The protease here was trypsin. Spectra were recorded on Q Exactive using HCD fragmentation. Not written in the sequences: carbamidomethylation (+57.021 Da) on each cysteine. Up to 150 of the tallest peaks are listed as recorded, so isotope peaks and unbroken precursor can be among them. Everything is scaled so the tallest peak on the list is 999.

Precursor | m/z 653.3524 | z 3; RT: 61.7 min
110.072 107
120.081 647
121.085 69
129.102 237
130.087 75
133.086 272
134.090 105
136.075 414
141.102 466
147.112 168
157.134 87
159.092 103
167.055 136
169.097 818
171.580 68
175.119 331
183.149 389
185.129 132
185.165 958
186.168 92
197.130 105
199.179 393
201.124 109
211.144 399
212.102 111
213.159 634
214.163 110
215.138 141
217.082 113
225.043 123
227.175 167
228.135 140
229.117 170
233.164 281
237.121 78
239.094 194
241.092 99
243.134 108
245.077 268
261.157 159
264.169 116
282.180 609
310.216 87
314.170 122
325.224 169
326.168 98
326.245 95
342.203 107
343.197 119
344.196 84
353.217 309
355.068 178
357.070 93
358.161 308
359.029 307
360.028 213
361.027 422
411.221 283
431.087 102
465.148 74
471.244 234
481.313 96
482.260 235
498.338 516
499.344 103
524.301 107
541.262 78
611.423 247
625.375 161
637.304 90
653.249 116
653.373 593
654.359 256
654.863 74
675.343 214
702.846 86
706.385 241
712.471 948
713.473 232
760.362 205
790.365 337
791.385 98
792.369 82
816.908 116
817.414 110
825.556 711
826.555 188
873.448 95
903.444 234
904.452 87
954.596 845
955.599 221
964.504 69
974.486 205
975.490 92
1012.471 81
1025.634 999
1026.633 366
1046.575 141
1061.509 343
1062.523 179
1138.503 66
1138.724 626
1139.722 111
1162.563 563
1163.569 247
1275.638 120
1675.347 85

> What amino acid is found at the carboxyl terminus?
Arginine, i.e. R.

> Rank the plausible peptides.
VLLLDEITSALDEENKR (firm)

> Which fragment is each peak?
185.165 a2, 213.159 b2, 1162.563 y10, 1061.509 y9, 790.365 y6, 175.119 y1, 358.161 internal LDE, 1163.569 y10 isotope, 903.444 y7, 471.244 internal LLDE, 675.343 y5, 760.362 y13++, 974.486 y8, 1275.638 y11, 816.908 y14++, 817.414 y14++ isotope, 214.163 b2 isotope, 342.203 internal LLD, 873.448 y15++, 326.245 b3, 975.490 y8 isotope, 186.168 a2 isotope, 904.452 y7 isotope, 702.846 y12++

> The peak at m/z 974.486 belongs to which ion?
The peak at m/z 974.486 belongs to y8, i.e. the last 8 residues (ALDEENKR), charge 1+.

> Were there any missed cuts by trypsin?
Number missed: 1, directly after K16.

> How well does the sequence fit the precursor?
The calculated m/z is 653.3529, so the error is -0.7 ppm.

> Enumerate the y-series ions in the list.
y1, y5, y6, y7, y8, y9, y10, y11, y12, y13, y14 and y15.